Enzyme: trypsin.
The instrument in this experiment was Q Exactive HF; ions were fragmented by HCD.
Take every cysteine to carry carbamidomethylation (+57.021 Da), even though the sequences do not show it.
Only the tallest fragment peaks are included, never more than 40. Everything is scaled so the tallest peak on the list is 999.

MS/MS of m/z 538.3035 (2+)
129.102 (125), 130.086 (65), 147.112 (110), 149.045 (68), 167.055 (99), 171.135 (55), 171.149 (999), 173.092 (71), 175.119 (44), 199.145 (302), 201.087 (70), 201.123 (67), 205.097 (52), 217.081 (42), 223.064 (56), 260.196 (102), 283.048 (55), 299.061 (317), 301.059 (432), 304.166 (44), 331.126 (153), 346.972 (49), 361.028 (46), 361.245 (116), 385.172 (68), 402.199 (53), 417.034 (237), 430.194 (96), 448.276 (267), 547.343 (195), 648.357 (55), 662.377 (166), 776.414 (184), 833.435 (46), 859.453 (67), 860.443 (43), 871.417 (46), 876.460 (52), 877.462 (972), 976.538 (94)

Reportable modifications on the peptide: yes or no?
None.

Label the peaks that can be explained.
147.112 y1, 260.196 y2, 361.245 y3, 448.276 y4, 547.343 y5, 662.377 y6, 776.414 y7, 877.462 y8, 976.538 y9, 199.145 b2, 129.102 y1-H2O, 130.086 y1-NH3, 859.453 y8-H2O, 860.443 y8-NH3, 171.149 a2, 201.123 int. VT, 331.126 int. TND, 430.194 int. VTND

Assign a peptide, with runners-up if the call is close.
VVTNDVSTLK
Conf.: 0.99
Runners-up: none in contention

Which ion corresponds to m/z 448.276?
The m/z 448.276 peak is y4, meaning the last 4 residues (STLK), charge 1+.

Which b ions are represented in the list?
b2.